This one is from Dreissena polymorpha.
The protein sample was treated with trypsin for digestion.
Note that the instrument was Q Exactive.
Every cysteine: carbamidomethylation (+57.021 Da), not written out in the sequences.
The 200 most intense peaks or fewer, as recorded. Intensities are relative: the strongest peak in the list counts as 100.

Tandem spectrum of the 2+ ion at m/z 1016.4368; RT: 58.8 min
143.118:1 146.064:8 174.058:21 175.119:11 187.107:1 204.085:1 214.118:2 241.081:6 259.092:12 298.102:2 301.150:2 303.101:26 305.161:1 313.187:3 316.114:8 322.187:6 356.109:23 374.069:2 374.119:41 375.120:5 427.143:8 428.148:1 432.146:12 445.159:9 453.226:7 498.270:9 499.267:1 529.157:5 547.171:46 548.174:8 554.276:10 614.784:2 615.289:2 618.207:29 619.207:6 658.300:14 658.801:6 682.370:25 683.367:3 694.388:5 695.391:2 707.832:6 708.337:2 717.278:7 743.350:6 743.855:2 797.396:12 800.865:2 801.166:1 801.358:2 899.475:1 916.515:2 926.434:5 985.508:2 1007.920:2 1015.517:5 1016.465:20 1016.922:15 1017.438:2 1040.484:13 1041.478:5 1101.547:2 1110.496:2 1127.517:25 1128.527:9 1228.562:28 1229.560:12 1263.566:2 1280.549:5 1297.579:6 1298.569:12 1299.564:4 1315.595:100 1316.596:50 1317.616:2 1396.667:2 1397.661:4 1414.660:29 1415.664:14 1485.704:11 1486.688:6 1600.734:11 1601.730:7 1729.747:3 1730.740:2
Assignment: [Acetyl]-MEEDAVSTSNEDKTMFR
Match probability: 99%
Modified residues: acetylation on the N-terminus
Molecular formula: C82H130N22O34S2
Share of listed intensity explained: 86%
Cleavages seen: 16 of 16
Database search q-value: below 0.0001
Observed mass: 2030.859 Da
Peak assignments: y11 1315.595 | y11 isotope 1316.596 | b4 547.171 | internal EED 374.119 | b5 618.207 | y12 1414.660 | y10 1228.562 | b2 303.101 | y9 1127.517 | y5 682.370 | internal EED-18 356.109 | b1 174.058 | y11^2 658.300 | y12 isotope 1415.664 | y8 1040.484 | y11-17 1298.569 | y10 isotope 1229.560 | internal EE 259.092 | b3 432.146 | y6 797.396 | y13 1485.704 | y14 1600.734 | y1 175.119 | y4 554.276 | internal EEDA 445.159 | y9 isotope 1128.527 | internal EDA 316.114 | a1 146.064 | b4 isotope 548.174 | y14 isotope 1601.730 | y3 453.226 | b6 717.278 | y11^2 isotope 658.801 | y11-18 1297.579 | y2 322.187 | y13^2 743.350 | b5 isotope 619.207 | internal EE-18 241.081 | y12^2 707.832 | b4-18 529.157 | y7 926.434 | internal EED isotope 375.120 | y11-17 isotope 1299.564 | y5 isotope 683.367 | y13^2 isotope 743.855 | y9-17 1110.496 | y14^2 800.865 | y12^2 isotope 708.337 | y12-18 1396.667 | y10^2 isotope 615.289 | y10^2 614.784 | internal EDA-18 298.102 | p-17^2 1007.920 | internal VS 187.107 | y2-17 305.161